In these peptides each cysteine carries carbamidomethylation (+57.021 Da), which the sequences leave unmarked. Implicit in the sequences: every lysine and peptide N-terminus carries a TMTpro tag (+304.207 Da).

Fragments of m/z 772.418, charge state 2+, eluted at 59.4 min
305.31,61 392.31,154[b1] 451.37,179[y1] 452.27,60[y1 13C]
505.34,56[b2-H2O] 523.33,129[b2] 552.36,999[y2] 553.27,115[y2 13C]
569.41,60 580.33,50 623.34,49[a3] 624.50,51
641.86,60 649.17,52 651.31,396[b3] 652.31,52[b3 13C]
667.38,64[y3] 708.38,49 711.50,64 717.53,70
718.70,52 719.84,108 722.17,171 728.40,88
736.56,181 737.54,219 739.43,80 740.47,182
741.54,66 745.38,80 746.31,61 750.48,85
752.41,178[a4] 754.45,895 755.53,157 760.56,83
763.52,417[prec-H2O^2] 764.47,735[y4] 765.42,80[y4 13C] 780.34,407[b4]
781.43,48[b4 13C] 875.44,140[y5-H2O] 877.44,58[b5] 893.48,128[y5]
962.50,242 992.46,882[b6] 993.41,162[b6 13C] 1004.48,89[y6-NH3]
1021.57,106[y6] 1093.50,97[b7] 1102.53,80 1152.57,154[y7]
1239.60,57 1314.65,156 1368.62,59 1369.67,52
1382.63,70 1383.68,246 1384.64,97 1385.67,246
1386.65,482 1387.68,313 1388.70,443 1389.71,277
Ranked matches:
1) SMQEPDTK, 0.99
Formula: C53[13C]14H112N12[15N]4O22S
Theoretical neutral mass: 1542.8209 Da
Explained intensity: 50%
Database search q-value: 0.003
Protein: Spliceosome associated factor 3, U4/U6 recycling protein (SART3, Q15020)
Termini: one end was not made by the enzyme
Stretches of unproven order: none

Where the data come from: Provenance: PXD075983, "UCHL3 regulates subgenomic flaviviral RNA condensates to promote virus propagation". The sample material stems from Homo sapiens. Recorded for this sample: strain: HEK293; material: streptavidin pulldown of cell lysate; extract: biotinylated proteins (BASU proximity labelling, streptavidin enrichment); mixed conditions: ZIKV sfRNA-BoxB or control RNA motif, Zika virus or mock infection. The enzyme used for digestion was trypsin. Instrument and fragmentation method: Q Exactive HF, CID. Fragment m/z values are accurate only to about 0.5.